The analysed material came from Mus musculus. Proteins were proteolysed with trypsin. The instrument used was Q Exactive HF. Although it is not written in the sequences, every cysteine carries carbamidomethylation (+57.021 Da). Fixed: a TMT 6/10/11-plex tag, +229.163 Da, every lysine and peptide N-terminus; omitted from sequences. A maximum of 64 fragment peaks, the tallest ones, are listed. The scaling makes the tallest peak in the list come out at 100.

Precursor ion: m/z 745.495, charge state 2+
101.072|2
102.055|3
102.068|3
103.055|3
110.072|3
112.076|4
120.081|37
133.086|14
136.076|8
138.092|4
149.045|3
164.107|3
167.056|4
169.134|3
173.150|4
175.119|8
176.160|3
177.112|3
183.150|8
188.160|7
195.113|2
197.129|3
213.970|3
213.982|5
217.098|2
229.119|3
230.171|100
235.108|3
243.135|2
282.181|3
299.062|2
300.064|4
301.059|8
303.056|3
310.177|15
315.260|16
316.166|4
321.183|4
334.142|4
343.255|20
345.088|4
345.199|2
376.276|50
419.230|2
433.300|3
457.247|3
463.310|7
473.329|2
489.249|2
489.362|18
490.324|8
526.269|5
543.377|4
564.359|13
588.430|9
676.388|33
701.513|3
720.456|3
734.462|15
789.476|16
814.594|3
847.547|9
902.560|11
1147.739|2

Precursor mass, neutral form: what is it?
1488.975 Da, found by subtracting 1.00728 from the m/z and multiplying the difference by 2.

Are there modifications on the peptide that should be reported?
No modification to report.

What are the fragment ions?
376.276,y1
489.362,y2
588.430,y3
701.513,y4
814.594,y5
1147.739,y8
343.255,b1
490.324,b2
676.388,b4
789.476,b5
902.560,b6
315.260,a1
229.119,int(DL)
334.142,int(FAD)
120.081,immonium F
230.171,whole tag

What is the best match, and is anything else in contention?
IFADLIVLK (0.99)

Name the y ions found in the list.
y1, y2, y3, y4, y5 and y8.

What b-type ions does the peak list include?
b1, b2, b4, b5 and b6.

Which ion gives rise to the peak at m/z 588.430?
At m/z 588.430: y3, corresponding to the last 3 residues (VLK), charge 1+.